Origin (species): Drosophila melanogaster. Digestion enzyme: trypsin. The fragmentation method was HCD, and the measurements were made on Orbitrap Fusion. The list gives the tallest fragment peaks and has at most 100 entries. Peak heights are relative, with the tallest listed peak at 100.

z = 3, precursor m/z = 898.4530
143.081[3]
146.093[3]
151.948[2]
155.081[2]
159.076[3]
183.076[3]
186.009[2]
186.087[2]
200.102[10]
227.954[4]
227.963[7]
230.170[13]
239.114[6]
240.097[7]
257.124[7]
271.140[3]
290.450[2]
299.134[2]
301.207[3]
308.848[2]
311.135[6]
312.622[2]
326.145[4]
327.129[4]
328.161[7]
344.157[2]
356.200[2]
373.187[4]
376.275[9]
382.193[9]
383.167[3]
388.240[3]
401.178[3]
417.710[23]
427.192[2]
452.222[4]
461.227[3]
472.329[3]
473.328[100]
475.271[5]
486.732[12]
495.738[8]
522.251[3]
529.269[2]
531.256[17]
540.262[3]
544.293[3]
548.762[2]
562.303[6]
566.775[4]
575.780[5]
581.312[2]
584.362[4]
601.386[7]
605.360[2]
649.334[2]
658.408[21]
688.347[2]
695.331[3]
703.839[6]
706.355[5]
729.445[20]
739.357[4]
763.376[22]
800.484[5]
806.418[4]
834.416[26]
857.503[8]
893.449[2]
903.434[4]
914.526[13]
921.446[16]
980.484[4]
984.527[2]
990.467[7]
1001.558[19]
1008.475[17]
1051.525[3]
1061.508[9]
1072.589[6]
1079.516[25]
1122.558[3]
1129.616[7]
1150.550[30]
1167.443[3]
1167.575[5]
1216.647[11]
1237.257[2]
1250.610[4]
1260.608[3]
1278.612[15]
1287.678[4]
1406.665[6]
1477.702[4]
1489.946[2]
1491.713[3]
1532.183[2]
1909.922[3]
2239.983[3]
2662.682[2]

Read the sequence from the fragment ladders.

Precursor at m/z 898.4530 and 3+, hence neutral mass 2692.337 Da.

y ions in order from the C-terminus, measured from water plus a proton (19.018):
y1 376.275: +357.257 = K(+229.16)
y2 473.328: +97.053 = P
y3 601.386: +128.058 = Q
y4 658.408: +57.022 = G
y5 729.445: +71.037 = A
y6 800.484: +71.039 = A
y7 857.503: +57.019 = G
y8 914.526: +57.023 = G
y9 1001.558: +87.032 = S
y10 1072.589: +71.031 = A
y11 1129.616: +57.027 = G
y12 1216.647: +87.031 = S
y13 1287.678: +71.031 = A
Taking the last y ion from MH+ leaves 1405.67 = a gap, left open

b ions in order from the N-terminus, measured from a proton (1.007):
b1 301.207: +300.200 = A with the terminal +229.16
b2 388.240: +87.033 = S
b3 475.271: +87.031 = S
b4 562.303: +87.032 = S
b5 649.334: +87.031 = S
b6 706.355: +57.021 = G
b7 763.376: +57.021 = G
b8 834.416: +71.040 = A
b9 921.446: +87.030 = S
b10 1008.475: +87.029 = S
b11 1079.516: +71.041 = A
b12 1150.550: +71.034 = A
b13 1278.612: +128.062 = Q
b14 1406.665: +128.053 = Q
b15 1477.702: +71.037 = A

The sequence assigned to this spectrum is [TMT6plex]-ASSSSGGASSAAQQASGASGGAAGQPK[TMT6plex], and its computed mass is 2692.342 Da.

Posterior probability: 99%
Fragment ions:
- 473.328: y2
- 1150.550: b12
- 834.416: b8
- 1079.516: b11
- 763.376: b7
- 658.408: y4
- 729.445: y5
- 1001.558: y9
- 1008.475: b10
- 921.446: b9
- 1278.612: b13
- 914.526: y8
- 230.170: tag ion
- 1216.647: y12
- 200.102: int. AQ
- 1061.508: b11-H2O
- 376.275: y1
- 857.503: y7
- 257.124: int. QQ
- 1129.616: y11
- 328.161: int. AQQ
- 990.467: b10-H2O
- 601.386: y3
- 1406.665: b14
- 562.303: b4
- 1072.589: y10
- 800.484: y6
- 706.355: b6
- 475.271: b3
- 806.418: a8
- 1477.702: b15
- 980.484: a10
- 1250.610: a13
- 903.434: b9-H2O
- 584.362: y3-NH3
- 1287.678: y13
- 1122.558: a12
- 271.140: int. AAQ
- 301.207: b1
- 1051.525: a11
- 388.240: b2
- 159.076: int. AS
- 143.081: int. AA
- 544.293: b4-H2O
- 1260.608: b13-H2O
- 649.334: b5
- 186.087: int. GQ
- 984.527: y9-NH3
- 893.449: a9
- 344.157: int. QASG
- 688.347: b6-H2O